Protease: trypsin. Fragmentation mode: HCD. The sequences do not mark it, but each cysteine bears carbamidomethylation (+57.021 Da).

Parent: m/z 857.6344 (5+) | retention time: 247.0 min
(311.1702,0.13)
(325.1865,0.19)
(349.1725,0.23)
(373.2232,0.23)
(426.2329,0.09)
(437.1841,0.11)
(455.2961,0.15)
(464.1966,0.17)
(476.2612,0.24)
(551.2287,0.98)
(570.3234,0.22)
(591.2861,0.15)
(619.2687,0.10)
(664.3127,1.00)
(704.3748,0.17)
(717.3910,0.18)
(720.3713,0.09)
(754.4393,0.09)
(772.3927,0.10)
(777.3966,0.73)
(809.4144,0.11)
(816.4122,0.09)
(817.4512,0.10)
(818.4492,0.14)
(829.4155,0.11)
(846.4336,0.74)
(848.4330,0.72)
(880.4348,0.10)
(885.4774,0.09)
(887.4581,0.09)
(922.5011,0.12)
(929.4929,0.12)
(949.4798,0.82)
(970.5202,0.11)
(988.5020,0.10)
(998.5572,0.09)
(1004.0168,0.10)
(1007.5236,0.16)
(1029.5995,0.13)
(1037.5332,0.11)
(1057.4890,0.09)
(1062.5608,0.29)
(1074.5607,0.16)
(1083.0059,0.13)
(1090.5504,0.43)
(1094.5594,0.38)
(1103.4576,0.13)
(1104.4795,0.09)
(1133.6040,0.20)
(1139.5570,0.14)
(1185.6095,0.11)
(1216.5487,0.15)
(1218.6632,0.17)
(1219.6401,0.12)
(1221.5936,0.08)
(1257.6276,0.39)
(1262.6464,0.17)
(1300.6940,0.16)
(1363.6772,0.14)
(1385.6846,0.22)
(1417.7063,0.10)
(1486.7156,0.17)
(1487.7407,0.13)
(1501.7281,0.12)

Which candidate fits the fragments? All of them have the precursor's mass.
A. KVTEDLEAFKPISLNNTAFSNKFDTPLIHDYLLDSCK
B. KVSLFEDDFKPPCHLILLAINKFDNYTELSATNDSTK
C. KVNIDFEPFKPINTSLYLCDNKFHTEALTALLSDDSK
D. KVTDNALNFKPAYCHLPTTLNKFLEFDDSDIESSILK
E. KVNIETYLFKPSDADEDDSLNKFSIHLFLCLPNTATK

C - KVNIDFEPFKPINTSLYLCDNKFHTEALTALLSDDSK. The number of matched b and y ions is 0 for A, 0 for B, 21 for C, 4 for D and 1 for E.

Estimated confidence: high
Peak labels: b3-NH3 = 325.1865, y3 = 349.1725, int PFK = 373.2232, int PINT = 426.2329, int YLC = 437.1841, b4 = 455.2961, y4 = 464.1966, y5 = 551.2287, b5 = 570.3234, y6 = 664.3127, b6 = 717.3910, y7 = 777.3966, b7-NH3 = 829.4155, b7 = 846.4336, y8 = 848.4330, b16^2 = 922.5011, y9 = 949.4798, b17^2 = 1004.0168, y10 = 1062.5608, y19^2 = 1083.0059, b9 = 1090.5504, y11 = 1133.6040, y20^2 = 1139.5570, b10 = 1218.6632, y12 = 1262.6464, y13 = 1363.6772